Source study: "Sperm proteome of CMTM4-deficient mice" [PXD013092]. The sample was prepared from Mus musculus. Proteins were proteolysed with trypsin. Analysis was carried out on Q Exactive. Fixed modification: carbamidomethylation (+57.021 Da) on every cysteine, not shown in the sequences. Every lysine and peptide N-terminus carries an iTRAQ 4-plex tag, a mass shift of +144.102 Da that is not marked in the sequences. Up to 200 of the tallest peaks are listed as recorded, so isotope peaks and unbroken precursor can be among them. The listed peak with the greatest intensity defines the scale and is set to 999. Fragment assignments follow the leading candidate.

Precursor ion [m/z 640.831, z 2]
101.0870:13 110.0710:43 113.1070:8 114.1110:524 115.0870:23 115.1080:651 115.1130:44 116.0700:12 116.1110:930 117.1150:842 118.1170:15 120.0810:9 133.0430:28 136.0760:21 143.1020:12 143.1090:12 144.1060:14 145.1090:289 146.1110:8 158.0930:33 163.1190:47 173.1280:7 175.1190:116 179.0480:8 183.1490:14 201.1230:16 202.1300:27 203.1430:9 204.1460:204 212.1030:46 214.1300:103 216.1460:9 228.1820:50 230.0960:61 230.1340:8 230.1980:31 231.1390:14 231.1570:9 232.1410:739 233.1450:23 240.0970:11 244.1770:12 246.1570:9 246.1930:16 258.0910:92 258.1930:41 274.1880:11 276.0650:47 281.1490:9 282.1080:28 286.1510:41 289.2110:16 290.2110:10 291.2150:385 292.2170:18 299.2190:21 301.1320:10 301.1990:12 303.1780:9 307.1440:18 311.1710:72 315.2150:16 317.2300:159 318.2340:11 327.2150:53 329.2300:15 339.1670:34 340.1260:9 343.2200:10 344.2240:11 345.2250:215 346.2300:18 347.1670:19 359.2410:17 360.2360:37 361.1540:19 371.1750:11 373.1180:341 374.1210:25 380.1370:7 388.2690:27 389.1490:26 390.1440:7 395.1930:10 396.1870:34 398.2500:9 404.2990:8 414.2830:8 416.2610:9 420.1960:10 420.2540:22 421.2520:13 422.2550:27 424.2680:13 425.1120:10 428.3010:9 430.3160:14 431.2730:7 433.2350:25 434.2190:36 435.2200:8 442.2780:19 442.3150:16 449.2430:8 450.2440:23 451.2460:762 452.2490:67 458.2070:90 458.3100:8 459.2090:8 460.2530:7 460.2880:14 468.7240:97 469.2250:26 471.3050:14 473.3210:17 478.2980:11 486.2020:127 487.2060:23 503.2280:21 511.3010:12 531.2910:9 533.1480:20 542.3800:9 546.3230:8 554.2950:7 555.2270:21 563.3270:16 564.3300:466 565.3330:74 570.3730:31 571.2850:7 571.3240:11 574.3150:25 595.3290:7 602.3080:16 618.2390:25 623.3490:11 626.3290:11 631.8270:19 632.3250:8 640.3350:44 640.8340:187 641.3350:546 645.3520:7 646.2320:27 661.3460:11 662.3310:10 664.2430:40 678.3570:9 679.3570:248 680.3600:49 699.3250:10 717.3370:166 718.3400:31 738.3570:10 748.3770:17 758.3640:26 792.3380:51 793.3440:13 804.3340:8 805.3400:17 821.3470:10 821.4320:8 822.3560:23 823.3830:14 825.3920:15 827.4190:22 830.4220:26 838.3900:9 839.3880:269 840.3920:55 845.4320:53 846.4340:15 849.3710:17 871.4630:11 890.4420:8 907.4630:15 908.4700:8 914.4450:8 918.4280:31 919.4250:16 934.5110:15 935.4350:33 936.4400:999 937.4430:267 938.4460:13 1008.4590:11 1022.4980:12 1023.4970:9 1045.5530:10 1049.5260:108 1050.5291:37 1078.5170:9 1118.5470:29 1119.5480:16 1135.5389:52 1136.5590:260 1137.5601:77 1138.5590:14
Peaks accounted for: 291.2150 (y(1) +K) | 451.2460 (y(2) +C) | 564.3300 (y(3) +I) | 679.3570 (y(4) +D) | 839.3880 (y(5) +C) | 420.1960 (y(5)^2) | 936.4400 (y(6) +P) | 468.7240 (y(6)^2) | 1049.5260 (y(7) +L) | 232.1410 (b(1) +S) | 345.2250 (b(2) +L) | 442.2780 (b(3) +P) | 602.3080 (b(4) +C) | 717.3370 (b(5) +D) | 830.4220 (b(6) +I) | 274.1880 (y(1)-17) | 433.2350 (y(2)-18) | 434.2190 (y(2)-17) | 546.3230 (y(3)-18) | 661.3460 (y(4)-18) | 662.3310 (y(4)-17) | 822.3560 (y(5)-17) | 918.4280 (y(6)-18) | 327.2150 (b(2)-18) | 424.2680 (b(3)-18) | 699.3250 (b(5)-18) | 204.1460 (a(1)) | 317.2300 (a(2)) | 414.2830 (a(3)) | 574.3150 (a(4)) | 631.8270 (p-18^2) | 640.8340 (p^2) | 230.0960 (int PC-28) | 258.0910 (int PC) | 276.0650 (int CD) | 371.1750 (int LPC) | 373.1180 (int PCD) | 389.1490 (int CDI) | 486.2020 (int LPCD) | 646.2320 (int PCDIC) | 133.0430 (Imm-C(cam)) | 145.1090 (intact tag) | 114.1110 (reporter ion) | 115.1080 (reporter ion) | 115.1130 (reporter ion) | 116.1110 (reporter ion) | 117.1150 (reporter ion) | 118.1170 (reporter ion M+1) | 146.1110 (intact tag M+1) | 233.1450 (b(1) M+1) | 292.2170 (y(1) M+1) | 318.2340 (a(2) M+1) | 346.2300 (b(2) M+1) | 374.1210 (int PCD M+1) | 435.2200 (y(2)-17 M+1) | 452.2490 (y(2) M+1) | 469.2250 (y(6)^2 M+1) | 487.2060 (int LPCD M+1) | 565.3330 (y(3) M+1) | 632.3250 (p-18^2 M+1) | 680.3600 (y(4) M+1) | 718.3400 (b(5) M+1) | 840.3920 (y(5) M+1) | 919.4250 (y(6)-18 M+1) | 937.4430 (y(6) M+1) | 938.4460 (y(6) M+2) | 1050.5291 (y(7) M+1)
Call: SLPCDICK (0.99)
PTMs: only the fixed ones | Elemental formula: C48[13C]6H93N13[15N]2O16S2 | Protein match: Prosaposin (Psap, Q61207) | Residues: 60-67 | Taxon: Mus musculus | Precursor neutral mass: 1279.647 Da | Stretches of unproven order: none